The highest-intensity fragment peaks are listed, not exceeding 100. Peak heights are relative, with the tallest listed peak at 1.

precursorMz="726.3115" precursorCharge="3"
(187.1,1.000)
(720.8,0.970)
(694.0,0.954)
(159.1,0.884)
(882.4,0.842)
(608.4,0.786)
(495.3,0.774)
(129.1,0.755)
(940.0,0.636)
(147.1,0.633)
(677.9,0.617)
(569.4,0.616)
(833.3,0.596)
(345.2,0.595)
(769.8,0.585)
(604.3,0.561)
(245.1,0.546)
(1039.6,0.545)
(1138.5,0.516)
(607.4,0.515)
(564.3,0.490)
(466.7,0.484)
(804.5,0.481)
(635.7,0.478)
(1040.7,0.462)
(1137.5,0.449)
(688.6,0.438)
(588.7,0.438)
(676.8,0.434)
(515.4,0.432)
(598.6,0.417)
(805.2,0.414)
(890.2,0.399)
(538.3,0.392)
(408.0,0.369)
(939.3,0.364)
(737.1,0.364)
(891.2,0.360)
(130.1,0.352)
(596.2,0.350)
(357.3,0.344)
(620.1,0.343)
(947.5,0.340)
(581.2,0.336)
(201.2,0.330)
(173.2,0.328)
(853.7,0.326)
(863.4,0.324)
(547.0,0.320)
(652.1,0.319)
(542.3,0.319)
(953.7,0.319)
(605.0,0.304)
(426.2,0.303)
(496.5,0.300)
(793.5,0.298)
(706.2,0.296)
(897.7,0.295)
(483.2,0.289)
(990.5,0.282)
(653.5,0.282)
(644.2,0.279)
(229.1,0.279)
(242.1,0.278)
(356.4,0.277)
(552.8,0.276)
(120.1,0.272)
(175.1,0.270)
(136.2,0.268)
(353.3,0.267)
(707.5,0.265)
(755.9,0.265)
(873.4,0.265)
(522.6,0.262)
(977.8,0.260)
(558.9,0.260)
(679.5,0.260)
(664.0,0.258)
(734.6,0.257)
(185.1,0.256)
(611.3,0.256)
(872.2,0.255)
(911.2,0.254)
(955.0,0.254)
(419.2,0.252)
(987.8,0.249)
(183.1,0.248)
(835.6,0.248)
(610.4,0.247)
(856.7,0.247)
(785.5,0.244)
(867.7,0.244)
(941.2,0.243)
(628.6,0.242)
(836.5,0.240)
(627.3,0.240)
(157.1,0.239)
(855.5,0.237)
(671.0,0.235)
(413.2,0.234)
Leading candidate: DALDGPAAEAEPEHS[+79.9663]FDGLR (99%)
Modifications: phosphorylation on S15 | Molecular formula: C89H134N25O37P | Precursor mass error: +0.8 ppm | Explained intensity: 21% | Protein match: Plectin (PLEC, Q15149) | Location: 2768-2787 | Precursor neutral mass: 2175.913 Da
Peak identities:
120.1,imm(F)
159.1,a2
175.1,y1
187.1,b2
345.2,y3
569.4,b6 or b12²⁺
588.7,y16³⁺
607.4,y5
694.0,precursor-H3PO4³⁺
737.1,b15-H3PO4²⁺
769.8,y13²⁺
805.2,y14²⁺
853.7,y15²⁺
1039.6,y9-H3PO4
1137.5,y9 or b12

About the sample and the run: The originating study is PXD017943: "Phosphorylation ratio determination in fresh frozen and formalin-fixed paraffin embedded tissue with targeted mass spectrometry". The sample was prepared from Homo sapiens. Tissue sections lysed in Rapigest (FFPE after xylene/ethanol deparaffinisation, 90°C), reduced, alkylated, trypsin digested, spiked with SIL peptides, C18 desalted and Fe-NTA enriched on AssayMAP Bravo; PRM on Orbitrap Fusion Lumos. The sample: material: fresh frozen brain tissue; clinical group: glioblastoma multiforme. Data acquired on Orbitrap Fusion Lumos. MS2 resolution: low (0.5 m/z tolerance).